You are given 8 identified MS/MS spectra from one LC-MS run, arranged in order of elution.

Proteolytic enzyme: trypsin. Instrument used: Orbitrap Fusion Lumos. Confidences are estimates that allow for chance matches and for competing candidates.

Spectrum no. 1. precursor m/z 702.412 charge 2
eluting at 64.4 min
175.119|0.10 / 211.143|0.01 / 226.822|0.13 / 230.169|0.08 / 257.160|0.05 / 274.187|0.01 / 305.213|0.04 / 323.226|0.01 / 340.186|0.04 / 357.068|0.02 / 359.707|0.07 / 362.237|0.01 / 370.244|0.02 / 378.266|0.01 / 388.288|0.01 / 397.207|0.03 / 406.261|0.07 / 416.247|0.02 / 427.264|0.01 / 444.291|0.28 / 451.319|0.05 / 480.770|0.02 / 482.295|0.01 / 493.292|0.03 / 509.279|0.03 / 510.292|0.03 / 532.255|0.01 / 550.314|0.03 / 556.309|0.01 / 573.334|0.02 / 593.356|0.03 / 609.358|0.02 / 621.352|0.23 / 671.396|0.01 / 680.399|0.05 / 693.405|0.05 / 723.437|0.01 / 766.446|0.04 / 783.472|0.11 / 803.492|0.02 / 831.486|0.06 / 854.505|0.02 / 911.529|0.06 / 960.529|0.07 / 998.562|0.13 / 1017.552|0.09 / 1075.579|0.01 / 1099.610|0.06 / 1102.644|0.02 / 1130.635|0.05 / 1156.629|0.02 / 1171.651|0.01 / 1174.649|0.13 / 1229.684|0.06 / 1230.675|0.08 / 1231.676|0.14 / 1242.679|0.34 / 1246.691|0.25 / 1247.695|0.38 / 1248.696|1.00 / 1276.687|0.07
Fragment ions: 175.119 y1 +R; 274.187 y2 +V; 444.291 y4 +GL; 573.334 y5 +E; 783.472 y7 +PL; 854.505 y8 +A; 911.529 y9 +G; 998.562 y10 +S; 406.261 b1 +[TMTpro]-T; 493.292 b2 +S; 550.314 b3 +G; 621.352 b4 +A; 831.486 b6 +PL; 960.529 b7 +E; 1017.552 b8 +G; 1130.635 b9 +L; 257.160 y2-NH3; 370.244 y3-NH3; 427.264 y4-NH3; 556.309 y5-NH3; 766.446 y7-NH3; 378.266 a1; 593.356 a4; 803.492 a6; 1102.644 a9; 693.405 precursor-H2O^2; 340.186 int(PLE); 397.207 int(PLEG); 510.292 int(PLEGL); 609.358 int(PLEGLV); 305.213 tag ion
Possible peptides:
1. [TMTpro]-TSGAPLEGLVR - firm, 99%

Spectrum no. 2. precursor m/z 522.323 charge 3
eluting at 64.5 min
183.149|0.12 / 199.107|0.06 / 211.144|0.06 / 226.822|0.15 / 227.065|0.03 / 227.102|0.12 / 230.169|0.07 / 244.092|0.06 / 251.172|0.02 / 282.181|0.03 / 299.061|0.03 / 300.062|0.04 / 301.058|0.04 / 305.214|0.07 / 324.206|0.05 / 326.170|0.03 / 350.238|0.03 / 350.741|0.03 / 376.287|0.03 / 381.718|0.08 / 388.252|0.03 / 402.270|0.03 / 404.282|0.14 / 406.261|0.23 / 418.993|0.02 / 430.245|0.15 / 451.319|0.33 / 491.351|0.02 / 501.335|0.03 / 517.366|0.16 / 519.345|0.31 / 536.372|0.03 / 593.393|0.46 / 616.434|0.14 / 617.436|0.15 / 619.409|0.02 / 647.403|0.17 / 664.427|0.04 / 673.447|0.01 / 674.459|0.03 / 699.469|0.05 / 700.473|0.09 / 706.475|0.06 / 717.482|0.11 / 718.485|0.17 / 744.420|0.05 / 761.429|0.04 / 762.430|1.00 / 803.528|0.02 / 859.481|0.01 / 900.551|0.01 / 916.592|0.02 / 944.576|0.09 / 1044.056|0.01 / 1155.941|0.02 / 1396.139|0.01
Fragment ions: 451.319 y1 +K[TMTpro]; 593.393 y3 +AA; 706.475 y4 +L; 803.528 y5 +P; 402.270 y5^2; 406.261 b1 +[TMTpro]-T; 519.345 b2 +I; 647.403 b3 +Q; 762.430 b4 +D; 859.481 b5 +P; 900.551 y6-H2O; 501.335 b2-H2O; 744.420 b4-H2O; 491.351 a2; 619.409 a3; 183.149 int(PL-CO); 211.144 int(PL); 244.092 int(QD); 282.181 int(PLA); 326.170 int(DPL); 305.214 tag ion
Possible peptides:
1. [TMTpro]-TIQDPLAAK[TMTpro] - firm, 99%

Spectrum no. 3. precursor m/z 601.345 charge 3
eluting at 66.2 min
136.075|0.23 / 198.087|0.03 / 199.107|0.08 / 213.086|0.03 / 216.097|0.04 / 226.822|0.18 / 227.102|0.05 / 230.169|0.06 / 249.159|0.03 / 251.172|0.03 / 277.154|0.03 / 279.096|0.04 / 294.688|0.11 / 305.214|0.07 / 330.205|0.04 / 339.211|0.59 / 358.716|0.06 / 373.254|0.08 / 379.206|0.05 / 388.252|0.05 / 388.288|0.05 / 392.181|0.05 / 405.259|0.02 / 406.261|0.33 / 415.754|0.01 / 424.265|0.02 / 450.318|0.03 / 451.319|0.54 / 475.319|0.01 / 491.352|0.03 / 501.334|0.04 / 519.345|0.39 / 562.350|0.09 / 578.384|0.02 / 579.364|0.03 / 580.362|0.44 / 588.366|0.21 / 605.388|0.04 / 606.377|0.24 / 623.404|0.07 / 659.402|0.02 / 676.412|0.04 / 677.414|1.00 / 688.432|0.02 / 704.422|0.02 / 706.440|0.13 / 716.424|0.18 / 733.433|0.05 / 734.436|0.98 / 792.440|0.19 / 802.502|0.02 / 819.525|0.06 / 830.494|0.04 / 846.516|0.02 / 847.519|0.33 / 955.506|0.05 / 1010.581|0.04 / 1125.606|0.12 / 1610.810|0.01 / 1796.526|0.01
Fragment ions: 451.319 y1 +K[TMTpro]; 580.362 y2 +E; 677.414 y3 +P; 339.211 y3^2; 792.440 y4 +D; 955.506 y5 +Y; 406.261 b1 +[TMTpro]-T; 519.345 b2 +I; 606.377 b3 +S; 734.436 b4 +Q; 847.519 b5 +L; 1010.581 b6 +Y; 1125.606 b7 +D; 562.350 y2-H2O; 659.402 y3-H2O; 330.205 y3-H2O^2; 501.334 b2-H2O; 588.366 b3-H2O; 716.424 b4-H2O; 830.494 b5-NH3; 491.352 a2; 578.384 a3; 706.440 a4; 819.525 a5; 198.087 int(SQ-H2O); 199.107 int(PE-CO); 213.086 int(DP); 216.097 int(SQ); 227.102 int(PE); 249.159 int(LY-CO); 277.154 int(LY); 279.096 int(YD); 392.181 int(LYD); 136.075 imm(Y); 305.214 tag ion
Possible peptides:
1. [TMTpro]-TISQLYDPEK[TMTpro] - firm, 99%

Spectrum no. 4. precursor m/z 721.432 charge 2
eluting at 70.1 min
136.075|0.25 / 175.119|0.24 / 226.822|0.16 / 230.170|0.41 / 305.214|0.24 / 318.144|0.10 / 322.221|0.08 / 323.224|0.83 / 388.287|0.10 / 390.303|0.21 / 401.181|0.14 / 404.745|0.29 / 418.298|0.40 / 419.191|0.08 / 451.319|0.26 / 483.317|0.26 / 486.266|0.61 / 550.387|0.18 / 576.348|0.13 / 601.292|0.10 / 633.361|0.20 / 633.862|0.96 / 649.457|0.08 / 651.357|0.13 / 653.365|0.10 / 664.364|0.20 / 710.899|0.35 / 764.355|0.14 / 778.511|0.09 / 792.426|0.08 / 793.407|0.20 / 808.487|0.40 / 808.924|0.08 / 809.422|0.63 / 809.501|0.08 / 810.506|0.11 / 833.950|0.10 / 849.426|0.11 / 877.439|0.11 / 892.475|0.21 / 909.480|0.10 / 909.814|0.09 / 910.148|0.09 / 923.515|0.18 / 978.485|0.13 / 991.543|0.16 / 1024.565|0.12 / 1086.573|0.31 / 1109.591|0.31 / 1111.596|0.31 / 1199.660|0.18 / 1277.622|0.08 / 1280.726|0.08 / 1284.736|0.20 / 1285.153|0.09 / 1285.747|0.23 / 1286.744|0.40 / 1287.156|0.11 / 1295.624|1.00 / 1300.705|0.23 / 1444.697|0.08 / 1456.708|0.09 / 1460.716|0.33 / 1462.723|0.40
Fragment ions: 451.319 y1 +K[TMTpro]; 550.387 y2 +V; 649.457 y3 +V; 1024.565 y6 +MDE; 418.298 b1 +[TMTpro]-L; 664.364 b3 +MD; 793.407 b4 +E; 892.475 b5 +V; 991.543 b6 +V; 390.303 a1; 305.214 tag ion
Possible peptides:
1. [TMTpro]-LMDEVVK[TMTpro] - good, 90%

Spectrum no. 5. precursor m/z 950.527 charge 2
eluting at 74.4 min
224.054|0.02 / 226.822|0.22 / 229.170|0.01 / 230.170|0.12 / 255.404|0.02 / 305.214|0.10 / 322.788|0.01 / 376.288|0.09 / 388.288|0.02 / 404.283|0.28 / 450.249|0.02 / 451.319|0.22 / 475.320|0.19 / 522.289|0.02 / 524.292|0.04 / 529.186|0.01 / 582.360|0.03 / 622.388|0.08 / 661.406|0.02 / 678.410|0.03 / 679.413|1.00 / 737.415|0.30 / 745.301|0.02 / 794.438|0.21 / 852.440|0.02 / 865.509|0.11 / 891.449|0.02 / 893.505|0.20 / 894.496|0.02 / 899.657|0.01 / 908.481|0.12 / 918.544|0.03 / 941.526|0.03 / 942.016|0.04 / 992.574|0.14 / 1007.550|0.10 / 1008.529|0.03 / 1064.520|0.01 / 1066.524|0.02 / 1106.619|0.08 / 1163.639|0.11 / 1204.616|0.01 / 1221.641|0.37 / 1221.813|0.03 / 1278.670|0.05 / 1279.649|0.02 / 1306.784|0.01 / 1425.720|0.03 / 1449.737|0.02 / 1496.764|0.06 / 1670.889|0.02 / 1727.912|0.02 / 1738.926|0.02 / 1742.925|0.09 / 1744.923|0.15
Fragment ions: 451.319 y1 +K[TMTpro]; 582.360 y2 +M; 679.413 y3 +P; 908.481 y5 +ND; 1007.550 y6 +V; 1163.639 y8 +GV; 1278.670 y9 +D; 1496.764 y11 +AF; 404.283 b1 +[TMTpro]-V; 475.320 b2 +A; 622.388 b3 +F; 737.415 b4 +D; 794.438 b5 +G; 893.505 b6 +V; 992.574 b7 +V; 1106.619 b8 +N; 1221.641 b9 +D; 1449.737 b11 +PM; 661.406 y3-H2O; 891.449 y5-NH3; 1204.616 b9-NH3; 376.288 a1; 865.509 a6; 941.526 precursor-H2O^2; 942.016 precursor-NH3^2; 305.214 tag ion
Possible peptides:
1. [TMTpro]-VAFDGVVNDPMK[TMTpro] - firm, 99%

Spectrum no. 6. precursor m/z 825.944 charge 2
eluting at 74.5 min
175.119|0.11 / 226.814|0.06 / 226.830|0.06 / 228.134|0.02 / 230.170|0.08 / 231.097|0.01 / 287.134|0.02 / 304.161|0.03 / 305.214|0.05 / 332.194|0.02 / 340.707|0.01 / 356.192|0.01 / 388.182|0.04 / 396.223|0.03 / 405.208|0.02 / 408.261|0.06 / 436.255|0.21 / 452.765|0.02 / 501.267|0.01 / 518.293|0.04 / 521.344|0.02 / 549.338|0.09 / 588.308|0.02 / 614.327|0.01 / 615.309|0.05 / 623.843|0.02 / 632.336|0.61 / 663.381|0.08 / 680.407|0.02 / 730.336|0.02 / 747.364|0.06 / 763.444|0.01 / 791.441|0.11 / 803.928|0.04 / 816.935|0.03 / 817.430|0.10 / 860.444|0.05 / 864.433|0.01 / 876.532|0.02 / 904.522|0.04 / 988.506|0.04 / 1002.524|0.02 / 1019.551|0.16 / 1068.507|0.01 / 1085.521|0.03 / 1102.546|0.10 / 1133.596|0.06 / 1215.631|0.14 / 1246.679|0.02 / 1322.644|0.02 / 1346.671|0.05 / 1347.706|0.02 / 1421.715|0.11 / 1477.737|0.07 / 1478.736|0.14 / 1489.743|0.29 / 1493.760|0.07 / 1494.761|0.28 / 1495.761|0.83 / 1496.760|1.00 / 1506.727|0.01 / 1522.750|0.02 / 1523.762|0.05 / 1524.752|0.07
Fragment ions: 175.119 y1 +R; 304.161 y2 +E; 405.208 y3 +T; 518.293 y4 +L; 632.336 y5 +N; 747.364 y6 +D; 860.444 y7 +L; 988.506 y8 +Q; 1102.546 y9 +N; 1215.631 y10 +L; 436.255 b1 +[TMTpro]-M; 549.338 b2 +L; 663.381 b3 +N; 791.441 b4 +Q; 904.522 b5 +L; 1019.551 b6 +D; 1133.596 b7 +N; 1246.679 b8 +L; 287.134 y2-NH3; 388.182 y3-NH3; 501.267 y4-NH3; 614.327 y5-H2O; 615.309 y5-NH3; 730.336 y6-NH3; 1085.521 y9-NH3; 1002.524 b6-NH3; 408.261 a1; 521.344 a2; 763.444 a4; 876.532 a5; 816.935 precursor-H2O^2; 817.430 precursor-NH3^2; 228.134 int(LN); 231.097 int(TE); 356.192 int(LNQ); 305.214 tag ion
Possible peptides:
1. [TMTpro]-MLNQLDNLTER - firm, 99%

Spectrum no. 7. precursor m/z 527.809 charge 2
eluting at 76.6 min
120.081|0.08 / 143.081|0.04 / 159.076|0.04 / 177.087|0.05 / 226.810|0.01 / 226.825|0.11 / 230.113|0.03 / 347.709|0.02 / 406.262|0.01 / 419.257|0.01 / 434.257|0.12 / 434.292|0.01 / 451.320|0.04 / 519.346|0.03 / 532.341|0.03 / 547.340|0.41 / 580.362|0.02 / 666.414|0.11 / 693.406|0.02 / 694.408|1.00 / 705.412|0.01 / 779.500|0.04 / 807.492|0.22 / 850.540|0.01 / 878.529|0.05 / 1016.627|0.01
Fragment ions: 177.087 y2 +AS; 434.257 b1 +[TMTpro]-E; 547.340 b2 +L; 694.408 b3 +F; 807.492 b4 +I; 878.529 b5 +A; 159.076 y2-H2O; 230.113 y3-H2O; 406.262 a1; 519.346 a2; 666.414 a3; 779.500 a4; 850.540 a5; 143.081 int(AA); 120.081 imm(F)
Possible peptides:
1. [TMTpro]-ELFIAAS - firm, 98%

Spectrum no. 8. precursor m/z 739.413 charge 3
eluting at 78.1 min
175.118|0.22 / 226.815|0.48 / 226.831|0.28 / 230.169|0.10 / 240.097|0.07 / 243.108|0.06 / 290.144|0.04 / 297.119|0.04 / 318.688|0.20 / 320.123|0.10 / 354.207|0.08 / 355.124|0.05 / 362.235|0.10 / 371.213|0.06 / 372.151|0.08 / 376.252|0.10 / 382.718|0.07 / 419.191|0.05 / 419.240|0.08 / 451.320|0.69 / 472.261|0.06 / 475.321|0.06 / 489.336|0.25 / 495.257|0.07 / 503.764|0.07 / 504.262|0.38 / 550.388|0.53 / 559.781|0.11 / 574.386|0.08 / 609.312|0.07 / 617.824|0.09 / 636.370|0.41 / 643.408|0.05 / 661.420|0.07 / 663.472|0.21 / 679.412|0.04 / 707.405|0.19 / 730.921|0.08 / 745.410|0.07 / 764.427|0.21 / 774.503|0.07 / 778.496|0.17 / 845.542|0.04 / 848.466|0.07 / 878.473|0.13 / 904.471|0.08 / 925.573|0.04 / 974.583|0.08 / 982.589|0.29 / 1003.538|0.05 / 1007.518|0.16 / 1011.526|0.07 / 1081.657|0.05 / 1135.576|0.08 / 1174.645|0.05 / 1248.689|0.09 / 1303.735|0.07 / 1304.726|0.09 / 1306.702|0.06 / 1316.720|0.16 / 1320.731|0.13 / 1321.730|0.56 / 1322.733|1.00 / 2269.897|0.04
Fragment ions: 451.320 y1 +K[TMTpro]; 550.388 y2 +V; 663.472 y3 +L; 778.496 y4 +D; 925.573 y5 +F; 982.589 y6 +G; 1081.657 y7 +V; 376.252 b1 +[TMTpro]-A; 489.336 b2 +L; 636.370 b3 +M[Oxidation]; 707.405 b4 +A; 764.427 b5 +G; 878.473 b6 +N; 1007.518 b7 +E; 1135.576 b8 +Q; 1321.730 y9-NH3; 643.408 b4-CH4SO; 679.412 a4; 243.108 int(AGN); 320.123 int(GFD); 372.151 int(NEQ); 419.191 int(VGFD)
Possible peptides:
1. [TMTpro]-ALM[Oxidation]AGNEQVGFDLVK[TMTpro] - firm, 99%
Probable second peptide in the scan: [TMTpro]-GIVSIAELTDR, charge 2, m/z 739.43; its peaks: 175.118 y1; 290.144 y2; 475.321 b2; 574.386 b3; 661.420 b4; 774.503 b5; 845.542 b6; 904.471 y8; 974.583 b7; 1003.538 y9; 1303.735 b10